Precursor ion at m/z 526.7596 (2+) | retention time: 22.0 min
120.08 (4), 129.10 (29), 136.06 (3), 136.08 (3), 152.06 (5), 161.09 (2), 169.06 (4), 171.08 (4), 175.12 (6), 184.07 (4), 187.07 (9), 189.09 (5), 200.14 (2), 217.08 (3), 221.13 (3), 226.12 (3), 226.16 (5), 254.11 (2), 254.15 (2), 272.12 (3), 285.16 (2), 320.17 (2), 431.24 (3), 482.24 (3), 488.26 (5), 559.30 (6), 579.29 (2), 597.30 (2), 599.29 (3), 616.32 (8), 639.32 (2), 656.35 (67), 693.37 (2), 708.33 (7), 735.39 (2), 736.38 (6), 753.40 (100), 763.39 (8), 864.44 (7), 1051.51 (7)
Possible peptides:
#1 STTFQAQNR (99%)
PTMs: none
Calculated monoisotopic mass: 1051.5047 Da
Matched intensity: 16%
Taxon: Homo sapiens
Order taken from the database: S1-T2, A6-N8
Fragment ions: immonium F at 120.08, a2 at 161.09, b2-H2O at 171.08, y1 at 175.12, b2 at 189.09, b3-H2O at 272.12, y4 at 488.26, y5-NH3 at 599.29, y5 at 616.32, y6 at 763.39, y7 at 864.44

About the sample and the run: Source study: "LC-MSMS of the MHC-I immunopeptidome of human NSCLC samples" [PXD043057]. Sample from Homo sapiens. Sample conditions: material: lung tumor tissue; clinical group: non-small cell lung carcinoma; extract: MHC class I immunoprecipitation (W6/32), eluted peptides. The peptides went into the measurement without being digested by a protease. These spectra were measured on orbitrap.